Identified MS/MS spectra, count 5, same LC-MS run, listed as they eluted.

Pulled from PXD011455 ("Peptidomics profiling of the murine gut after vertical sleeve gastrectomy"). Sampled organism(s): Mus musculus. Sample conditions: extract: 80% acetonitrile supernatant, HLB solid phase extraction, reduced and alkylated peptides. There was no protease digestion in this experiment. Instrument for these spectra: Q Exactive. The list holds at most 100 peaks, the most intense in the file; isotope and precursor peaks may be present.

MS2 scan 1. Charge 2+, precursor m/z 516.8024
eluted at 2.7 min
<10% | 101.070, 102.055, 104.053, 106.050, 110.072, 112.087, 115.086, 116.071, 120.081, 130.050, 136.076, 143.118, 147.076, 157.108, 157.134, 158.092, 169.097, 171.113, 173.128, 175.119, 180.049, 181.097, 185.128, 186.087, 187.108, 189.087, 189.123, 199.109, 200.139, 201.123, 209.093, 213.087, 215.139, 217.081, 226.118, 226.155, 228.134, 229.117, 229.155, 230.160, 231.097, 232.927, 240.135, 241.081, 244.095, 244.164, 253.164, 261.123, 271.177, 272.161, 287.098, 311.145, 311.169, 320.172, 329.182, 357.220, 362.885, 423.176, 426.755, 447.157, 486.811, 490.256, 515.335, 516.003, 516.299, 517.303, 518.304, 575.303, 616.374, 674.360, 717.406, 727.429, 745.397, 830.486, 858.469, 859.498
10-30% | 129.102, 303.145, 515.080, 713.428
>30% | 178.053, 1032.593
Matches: {"YRPGTVALR": "fairly confident, 90%"}
Precursor neutral mass: 1031.590 Da
Marked peaks: 1032.593 = parent, 713.428 = y7, 303.145 = b2-NH3, 175.119 = y1, 136.076 = immonium Y, 745.397 = b7, 320.172 = b2, 158.092 = y1-NH3, 830.486 = a8, 858.469 = b8, 717.406 = a7, 616.374 = y6, 575.303 = b5, 112.087 = immonium R-NH3, 157.108 = y1-H2O, 271.177 = y2-NH3, 357.220 = y7²⁺, 426.755 = y8-NH3²⁺, 229.117 = b4-NH3²⁺, 674.360 = b6, 329.182 = internal GTVA, 272.161 = internal TVA

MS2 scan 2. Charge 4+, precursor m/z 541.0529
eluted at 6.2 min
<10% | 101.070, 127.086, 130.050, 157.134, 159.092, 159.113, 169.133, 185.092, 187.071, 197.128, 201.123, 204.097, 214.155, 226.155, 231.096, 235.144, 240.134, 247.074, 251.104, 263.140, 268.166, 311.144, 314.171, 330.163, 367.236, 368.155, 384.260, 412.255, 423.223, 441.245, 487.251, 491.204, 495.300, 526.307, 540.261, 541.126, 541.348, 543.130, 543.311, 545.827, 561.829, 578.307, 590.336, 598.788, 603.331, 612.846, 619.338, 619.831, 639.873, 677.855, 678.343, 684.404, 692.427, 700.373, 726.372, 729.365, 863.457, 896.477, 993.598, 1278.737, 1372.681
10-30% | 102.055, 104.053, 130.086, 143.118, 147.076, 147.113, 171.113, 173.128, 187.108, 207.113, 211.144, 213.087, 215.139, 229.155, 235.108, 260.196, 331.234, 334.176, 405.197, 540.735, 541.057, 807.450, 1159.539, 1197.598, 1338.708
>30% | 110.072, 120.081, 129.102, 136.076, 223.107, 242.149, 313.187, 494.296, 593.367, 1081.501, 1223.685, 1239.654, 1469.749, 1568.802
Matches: {"TEHAKRKTVTAMDVVYALK": "confident, 99%"}
Precursor neutral mass: 2160.182 Da
Marked peaks: 1469.749 = b13, 129.102 = y1-H2O, 1223.685 = b11, 136.076 = immonium Y, 494.296 = y4, 110.072 = immonium H, 593.367 = y5, 1568.802 = b14, 104.053 = immonium M, 147.113 = y1, 260.196 = y2, 331.234 = y3, 102.055 = immonium E, 334.176 = internal VYA, 807.450 = y7, 213.087 = b2-H2O, 130.086 = y1-NH3, 368.155 = b3, 603.331 = b11-H2O²⁺, 495.300 = y4+i, 526.307 = b9²⁺, 231.096 = b2, 677.855 = b12²⁺, 726.372 = b13-H2O²⁺, 692.427 = y6, 314.171 = internal DVV

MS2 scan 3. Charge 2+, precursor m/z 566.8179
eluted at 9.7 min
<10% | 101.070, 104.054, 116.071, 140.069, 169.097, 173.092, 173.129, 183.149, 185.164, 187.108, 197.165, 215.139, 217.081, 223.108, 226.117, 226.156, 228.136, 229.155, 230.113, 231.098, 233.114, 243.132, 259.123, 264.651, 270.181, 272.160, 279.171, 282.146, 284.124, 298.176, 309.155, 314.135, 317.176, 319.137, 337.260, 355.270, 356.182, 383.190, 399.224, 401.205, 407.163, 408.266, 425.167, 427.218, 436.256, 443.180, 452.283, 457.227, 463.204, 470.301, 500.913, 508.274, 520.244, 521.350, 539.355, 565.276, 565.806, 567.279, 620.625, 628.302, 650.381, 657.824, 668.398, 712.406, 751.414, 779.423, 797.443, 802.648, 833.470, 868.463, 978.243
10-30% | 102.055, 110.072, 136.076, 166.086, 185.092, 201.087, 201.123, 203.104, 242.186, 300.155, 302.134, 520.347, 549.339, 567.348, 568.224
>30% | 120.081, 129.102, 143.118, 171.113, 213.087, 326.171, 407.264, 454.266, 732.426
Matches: {"VAETPDIKLF": "fairly confident, 95%"}
Precursor neutral mass: 1131.621 Da
Marked peaks: 171.113 = b2, 143.118 = a2, 732.426 = y6, 213.087 = internal PD, 120.081 = immonium F, 326.171 = internal PDI, 454.266 = internal PDIK, 407.264 = y3, 567.348 = internal PDIKL, 242.186 = internal IK, 201.087 = internal AE, 166.086 = y1, 300.155 = b3, 102.055 = immonium E, 520.347 = y4, 185.092 = internal PD-CO, 302.134 = internal AET, 203.104 = internal ET-CO, 231.098 = internal ET, 279.171 = y2, 314.135 = internal TPD, 173.092 = internal AE-CO, 833.470 = y7, 427.218 = internal TPDI, 284.124 = internal AET-H2O, 272.160 = a3, 355.270 = internal IKL, 383.190 = b4-H2O, 401.205 = b4, 443.180 = internal ETPD, 408.266 = y3+i, 508.274 = y9-H2O²⁺, 282.146 = b3-H2O, 521.350 = y4+i

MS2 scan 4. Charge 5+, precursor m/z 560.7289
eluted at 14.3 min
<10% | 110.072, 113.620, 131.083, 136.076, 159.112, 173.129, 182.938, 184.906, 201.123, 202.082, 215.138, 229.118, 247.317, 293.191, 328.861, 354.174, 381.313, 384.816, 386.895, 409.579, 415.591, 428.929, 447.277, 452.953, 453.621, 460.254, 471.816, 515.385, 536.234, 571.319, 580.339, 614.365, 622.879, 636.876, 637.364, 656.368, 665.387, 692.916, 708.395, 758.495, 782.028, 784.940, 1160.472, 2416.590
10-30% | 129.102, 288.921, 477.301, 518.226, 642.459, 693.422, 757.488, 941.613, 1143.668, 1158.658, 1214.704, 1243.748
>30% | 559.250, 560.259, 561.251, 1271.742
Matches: {"KNKEIFLRELISNASDALDKIRLI": "fairly confident, 90%"}
Precursor neutral mass: 2798.608 Da
Marked peaks: 1271.742 = b10, 1143.668 = y10, 1214.704 = y11, 941.613 = y8, 1243.748 = a10, 757.488 = y6, 642.459 = y5, 1158.658 = b9, 708.395 = y13²⁺, 201.123 = internal IS, 758.495 = y6+i, 692.916 = b11²⁺, 229.118 = internal LD, 656.368 = y12-NH3²⁺, 571.319 = b9-NH3²⁺, 386.895 = b9³⁺, 784.940 = b13-NH3²⁺, 202.082 = internal SN, 173.129 = internal IS-CO

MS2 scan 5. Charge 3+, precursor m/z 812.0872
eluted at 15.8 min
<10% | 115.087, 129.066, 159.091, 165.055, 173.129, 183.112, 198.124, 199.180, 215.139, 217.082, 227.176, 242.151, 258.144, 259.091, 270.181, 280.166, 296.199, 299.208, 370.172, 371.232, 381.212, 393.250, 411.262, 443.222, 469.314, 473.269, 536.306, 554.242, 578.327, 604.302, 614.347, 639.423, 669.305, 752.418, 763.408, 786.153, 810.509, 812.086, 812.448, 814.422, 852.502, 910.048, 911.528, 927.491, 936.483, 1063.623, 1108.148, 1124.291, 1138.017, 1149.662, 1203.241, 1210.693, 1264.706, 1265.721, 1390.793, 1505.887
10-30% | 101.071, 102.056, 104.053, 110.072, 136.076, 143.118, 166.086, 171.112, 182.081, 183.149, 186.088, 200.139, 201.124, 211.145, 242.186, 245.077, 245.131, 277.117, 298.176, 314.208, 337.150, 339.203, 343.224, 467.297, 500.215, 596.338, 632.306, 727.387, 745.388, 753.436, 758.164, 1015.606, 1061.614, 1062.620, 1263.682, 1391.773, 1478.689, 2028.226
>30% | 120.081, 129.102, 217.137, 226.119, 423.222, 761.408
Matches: {"MITSAAGIISLLDEEEPQLKEF": "fairly confident, 90%"}
Precursor neutral mass: 2433.240 Da
Marked peaks: 217.137 = a2, 120.081 = immonium F, 423.222 = y3, 277.117 = y2-H2O, 339.203 = internal PQL, 166.086 = y1, 596.338 = internal PQLKE, 245.131 = b2, 745.388 = b8, 467.297 = internal PQLK, 632.306 = b7, 314.208 = internal IIS, 104.053 = immonium M, 102.056 = immonium E, 101.071 = immonium Q, 381.212 = y6²⁺, 812.086 = parent³⁺, 927.491 = b10-H2O, 536.306 = y4, 242.151 = internal AGI